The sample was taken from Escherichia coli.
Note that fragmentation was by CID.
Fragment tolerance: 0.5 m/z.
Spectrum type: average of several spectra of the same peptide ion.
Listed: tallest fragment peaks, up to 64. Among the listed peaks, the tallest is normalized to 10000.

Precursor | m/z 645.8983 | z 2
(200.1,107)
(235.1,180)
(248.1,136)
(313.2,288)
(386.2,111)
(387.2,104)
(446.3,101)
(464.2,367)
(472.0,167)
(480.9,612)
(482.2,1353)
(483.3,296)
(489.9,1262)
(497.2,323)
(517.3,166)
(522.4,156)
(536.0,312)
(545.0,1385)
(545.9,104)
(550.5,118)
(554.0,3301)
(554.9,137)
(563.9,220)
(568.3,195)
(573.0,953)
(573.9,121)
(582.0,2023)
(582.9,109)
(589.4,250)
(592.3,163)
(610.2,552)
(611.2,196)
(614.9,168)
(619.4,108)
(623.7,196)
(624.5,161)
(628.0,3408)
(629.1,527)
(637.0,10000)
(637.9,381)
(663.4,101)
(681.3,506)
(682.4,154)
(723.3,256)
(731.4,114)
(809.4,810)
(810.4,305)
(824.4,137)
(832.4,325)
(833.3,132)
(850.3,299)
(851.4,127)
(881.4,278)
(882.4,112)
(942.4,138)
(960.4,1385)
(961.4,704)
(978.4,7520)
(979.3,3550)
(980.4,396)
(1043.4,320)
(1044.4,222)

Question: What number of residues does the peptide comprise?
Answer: It contains 12 residues.

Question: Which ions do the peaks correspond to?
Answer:
- y4, 482.2
- y5 +K, 610.2
- y6 +I, 723.3
- y8 +GT, 881.4
- y9 +P, 978.4
- y9^2, 489.9
- y10^2 +K, 554.0
- y11^2 +A, 589.4
- b3 +LAK, 313.2
- b7, 681.3
- b8 +K, 809.4
- b10 +PH, 1043.4
- b11^2 +T, 573.0
- y4-18, 464.2
- y9-18, 960.4
- y10-18^2, 545.0
- precursor-18^2, 637.0
- y4 13C, 483.3
- y5 13C, 611.2
- b7 13C, 682.4
- b8 13C, 810.4
- y8 13C, 882.4
- y9 13C, 979.3
- b10 13C, 1044.4

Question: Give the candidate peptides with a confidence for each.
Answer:
1) LAKPGTIKPHTK - almost certain, 99%